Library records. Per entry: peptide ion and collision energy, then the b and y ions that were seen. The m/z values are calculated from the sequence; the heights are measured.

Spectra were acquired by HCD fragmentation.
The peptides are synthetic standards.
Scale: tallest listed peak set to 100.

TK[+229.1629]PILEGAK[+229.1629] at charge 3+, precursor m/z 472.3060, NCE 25
224.160 (4%) <y2^2>;
252.671 (1%) <y3^2>;
278.686 (7%) <b3^2>;
317.192 (1%) <y4^2>;
335.228 (9%) <b4^2>;
373.734 (6%) <y5^2>;
376.276 (33%) <y1>;
391.771 (21%) <b5^2>;
447.313 (18%) <y2>;
456.292 (21%) <b6^2>;
459.313 (100%) <b2>;
478.803 (43%) <y7^2>;
484.803 (5%) <b7^2>;
504.334 (87%) <y3>;
520.321 (2%) <b8^2>;
633.377 (65%) <y4>;
669.450 (23%) <b4>;
746.461 (42%) <y5>;
782.534 (12%) <b5>;
859.545 (4%) <y6>;
956.598 (2%) <y7>

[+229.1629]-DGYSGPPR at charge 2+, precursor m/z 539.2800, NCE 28
175.119 (19%) <y1>;
345.197 (100%) <b1>;
369.224 (16%) <y3>;
426.246 (7%) <y4>;
513.278 (5%) <y5>;
565.282 (9%) <b3>;
652.314 (18%) <b4>;
709.335 (96%) <b5>;
733.363 (78%) <y7>;
806.388 (13%) <b6>;
903.441 (7%) <b7>

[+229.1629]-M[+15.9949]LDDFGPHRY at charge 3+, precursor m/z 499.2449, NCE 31
182.081 (4%) <y1>;
238.124 (8%) <y3^2>;
286.651 (53%) <y4^2>;
315.161 (42%) <y5^2>;
338.182 (13%) <y2>;
377.206 (19%) <b1>;
388.696 (51%) <y6^2>;
446.209 (5%) <y7^2>;
475.241 (33%) <y3>;
490.290 (15%) <b2>;
503.723 (1%) <y8^2>;
572.294 (75%) <y4>;
605.317 (16%) <b3>;
629.315 (100%) <y5>;
657.827 (1%) <b9^2>;
720.344 (92%) <b4>;
776.384 (14%) <y6>;
867.412 (6%) <b5>;
891.411 (7%) <y7>;
924.433 (9%) <b6>;
1006.438 (4%) <y8>;
1119.522 (2%) <y9>

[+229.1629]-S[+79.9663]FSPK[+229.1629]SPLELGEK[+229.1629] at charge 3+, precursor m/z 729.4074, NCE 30
376.276 (52%) <y1>;
397.169 (47%) <b1>;
505.318 (13%) <y2>;
507.805 (7%) <y7^2>;
543.293 (27%) <b5^2>;
551.321 (5%) <y8^2>;
562.340 (61%) <y3>;
586.810 (21%) <b6^2>;
631.269 (10%) <b3>;
675.424 (56%) <y4>;
691.878 (29%) <b8^2>;
756.399 (47%) <b9^2>;
778.477 (100%) <y10^2>;
804.466 (23%) <y5>;
821.993 (26%) <y11^2>;
841.452 (7%) <b11^2>;
895.527 (41%) <y12^2>;
905.973 (9%) <b12^2>;
917.551 (5%) <y6>;
1014.603 (31%) <y7>

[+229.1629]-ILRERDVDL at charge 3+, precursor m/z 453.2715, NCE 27
132.102 (100%) <y1>;
247.129 (80%) <y2>;
306.723 (60%) <b3^2>;
343.254 (40%) <b1>;
449.295 (20%) <b5^2>;
506.809 (80%) <b6^2>;
613.856 (20%) <b8^2>;
746.368 (20%) <y6>

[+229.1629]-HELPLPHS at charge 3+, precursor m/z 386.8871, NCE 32
106.050 (1%) <y1>;
184.118 (13%) <b1^2>;
243.109 (27%) <y2>;
248.639 (33%) <b2^2>;
275.653 (11%) <y5^2>;
305.182 (17%) <b3^2>;
340.162 (86%) <y3>;
353.708 (6%) <b4^2>;
367.229 (87%) <b1>;
453.246 (7%) <y4>;
496.272 (100%) <b2>;
550.298 (15%) <y5>;
609.356 (23%) <b3>;
819.493 (2%) <b5>

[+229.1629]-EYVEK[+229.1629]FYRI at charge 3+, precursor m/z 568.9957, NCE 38
359.213 (27%) <b1>;
478.300 (20%) <y5^2>;
522.276 (27%) <b2>;
554.326 (100%) <b5^2>;
621.345 (20%) <b3>;
627.860 (67%) <b6^2>;
673.887 (27%) <y8^2>;
709.392 (40%) <b7^2>;
750.387 (13%) <b4>

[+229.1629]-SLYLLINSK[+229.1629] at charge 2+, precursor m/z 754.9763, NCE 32
317.202 (52%) <b1>;
376.276 (35%) <y1>;
430.286 (64%) <b2>;
463.308 (38%) <y2>;
577.351 (97%) <y3>;
593.350 (96%) <b3>;
690.435 (92%) <y4>;
706.434 (100%) <b4>;
803.519 (86%) <y5>;
819.518 (99%) <b5>;
916.603 (56%) <y6>;
932.602 (50%) <b6>;
1046.645 (22%) <b7>;
1079.666 (51%) <y7>;
1133.677 (9%) <b8>;
1192.750 (25%) <y8>

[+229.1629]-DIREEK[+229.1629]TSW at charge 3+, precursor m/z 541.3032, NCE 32
205.097 (5%) <y1>;
292.129 (4%) <y2>;
307.695 (3%) <b3^2>;
345.197 (48%) <b1>;
372.216 (2%) <b4^2>;
436.737 (3%) <b5^2>;
458.281 (6%) <b2>;
582.814 (1%) <y7^2>;
639.356 (100%) <y8^2>;
750.435 (4%) <y4>;
879.477 (2%) <y5>;
1008.520 (2%) <y6>

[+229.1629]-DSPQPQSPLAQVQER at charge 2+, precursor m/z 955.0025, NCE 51
175.119 (36%) <y1>;
304.162 (5%) <y2>;
345.197 (100%) <b1>;
432.229 (48%) <b2>;
529.282 (8%) <b3>;
531.289 (5%) <y4>;
657.341 (37%) <b4>;
659.347 (3%) <y5>;
730.384 (3%) <y6>;
754.393 (2%) <b5>;
843.468 (1%) <y7>;
882.452 (3%) <b6>;
940.521 (4%) <y8>;
969.484 (2%) <b7>;
1027.553 (2%) <y9>;
1252.664 (1%) <y11>